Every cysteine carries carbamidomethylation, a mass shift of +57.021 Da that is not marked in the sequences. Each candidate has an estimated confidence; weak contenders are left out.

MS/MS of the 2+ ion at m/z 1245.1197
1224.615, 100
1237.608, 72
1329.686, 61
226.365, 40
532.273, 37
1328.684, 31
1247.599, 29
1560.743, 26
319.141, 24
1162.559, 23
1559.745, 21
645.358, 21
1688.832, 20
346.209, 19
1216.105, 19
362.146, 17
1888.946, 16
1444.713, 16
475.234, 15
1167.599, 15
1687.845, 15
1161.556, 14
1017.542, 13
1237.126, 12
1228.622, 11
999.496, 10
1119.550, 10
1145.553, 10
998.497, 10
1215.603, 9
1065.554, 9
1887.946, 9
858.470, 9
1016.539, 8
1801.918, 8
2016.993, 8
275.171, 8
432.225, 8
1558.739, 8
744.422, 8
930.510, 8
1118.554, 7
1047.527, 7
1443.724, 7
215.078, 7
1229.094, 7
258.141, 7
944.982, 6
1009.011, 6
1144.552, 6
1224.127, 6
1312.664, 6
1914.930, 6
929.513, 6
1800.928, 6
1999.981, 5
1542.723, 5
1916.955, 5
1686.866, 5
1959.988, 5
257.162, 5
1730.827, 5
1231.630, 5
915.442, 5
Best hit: [Carbamyl]-NGFIQSLKDDPSQSANVLGEAQK, highly likely, 85%
Modifications: carbamylation on the N-terminus | Theoretical neutral mass: 2488.2194 Da | Precursor error: +2.2 ppm | Explained intensity: 26% | Bond coverage: 14 of 22 | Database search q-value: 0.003 | Protein: Immunoglobulin G-binding protein A (spa, P38507) | Observed mass: 2488.225 Da | Order not shown by the fragments: N1-G2, Q5-K8, S12-Q13, G19-E20, Q22-K23
Labelled peaks: 215.078: b2 | 257.162: y2-H2O | 275.171: y2 | 346.209: y3 | 362.146: b3 | 475.234: b4 | 532.273: y5 | 645.358: y6 | 744.422: y7 | 858.470: y8 | 929.513: y9 | 1016.539: y10 | 1161.556: b10 | 1231.630: y12 | 1328.684: y13 | 1542.723: b14-H2O | 1558.739: y15 | 1560.743: b14

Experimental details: The sample derives from Homo sapiens. Recorded for this sample: strain: MCF7; material: cells; extract: pan-14-3-3 immunoprecipitation. The digest was prepared with trypsin. Measured on Orbitrap Exploris 480 (HCD).